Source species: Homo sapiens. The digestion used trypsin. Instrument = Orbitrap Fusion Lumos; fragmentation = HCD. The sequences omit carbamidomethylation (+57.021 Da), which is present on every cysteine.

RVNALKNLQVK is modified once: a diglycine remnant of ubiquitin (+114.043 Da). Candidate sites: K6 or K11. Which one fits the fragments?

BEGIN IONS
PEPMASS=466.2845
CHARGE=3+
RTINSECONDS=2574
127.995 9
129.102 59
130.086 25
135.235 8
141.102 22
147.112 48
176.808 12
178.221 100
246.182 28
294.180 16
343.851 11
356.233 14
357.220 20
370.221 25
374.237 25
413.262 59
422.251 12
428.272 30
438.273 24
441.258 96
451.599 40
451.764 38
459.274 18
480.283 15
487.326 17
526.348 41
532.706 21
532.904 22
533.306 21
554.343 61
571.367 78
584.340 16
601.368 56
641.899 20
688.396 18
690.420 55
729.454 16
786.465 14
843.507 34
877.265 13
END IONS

Take y1 at 147.112, y2 at 246.182 and y3 at 374.237: this evidence fits K6 and not K11. The modification is placed on K6, which gives RVNALK[GG]NLQVK.

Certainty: high
Peak assignments: {"y1": 147.112, "y2": 246.182, "y3": 374.237, "y4": 487.326, "y5": 601.368, "y6": 843.507, "b3": 370.221, "b4": 441.258, "b5": 554.343, "y1-H2O": 129.102, "y1-NH3": 130.086, "y5-NH3": 584.340, "a4": 413.262, "a5": 526.348}